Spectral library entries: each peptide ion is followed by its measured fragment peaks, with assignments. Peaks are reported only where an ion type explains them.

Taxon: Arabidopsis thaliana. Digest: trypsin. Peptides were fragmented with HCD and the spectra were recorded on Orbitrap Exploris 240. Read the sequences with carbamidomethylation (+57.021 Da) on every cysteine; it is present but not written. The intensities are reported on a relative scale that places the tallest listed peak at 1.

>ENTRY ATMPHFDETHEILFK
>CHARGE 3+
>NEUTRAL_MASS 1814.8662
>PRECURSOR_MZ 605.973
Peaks
1. mz 110.072; RelativeIntensity 0.323; assignment immonium H
2. mz 120.081; RelativeIntensity 1.000; assignment immonium F
3. mz 129.103; RelativeIntensity 0.400; assignment y1-H2O
4. mz 130.087; RelativeIntensity 0.141; assignment y1-NH3
5. mz 145.098; RelativeIntensity 0.150; assignment a2
6. mz 147.113; RelativeIntensity 0.307; assignment y1
7. mz 155.082; RelativeIntensity 0.084; assignment b2-H2O
8. mz 173.093; RelativeIntensity 0.198; assignment b2
9. mz 286.124; RelativeIntensity 0.074; assignment b3-H2O
10. mz 294.183; RelativeIntensity 0.143; assignment y2
11. mz 393.730; RelativeIntensity 0.054; assignment y6++
12. mz 407.269; RelativeIntensity 0.053; assignment y3
13. mz 504.921; RelativeIntensity 0.131; assignment y12+++
14. mz 639.824; RelativeIntensity 0.073; assignment y10++
15. mz 648.771; RelativeIntensity 0.087; assignment b11++
16. mz 708.355; RelativeIntensity 0.198; assignment y11++
17. mz 756.883; RelativeIntensity 0.179; assignment y12++
18. mz 864.412; RelativeIntensity 0.055; assignment y14-NH3++
19. mz 1278.642; RelativeIntensity 0.099; assignment y10
END
Match confidence: 0.90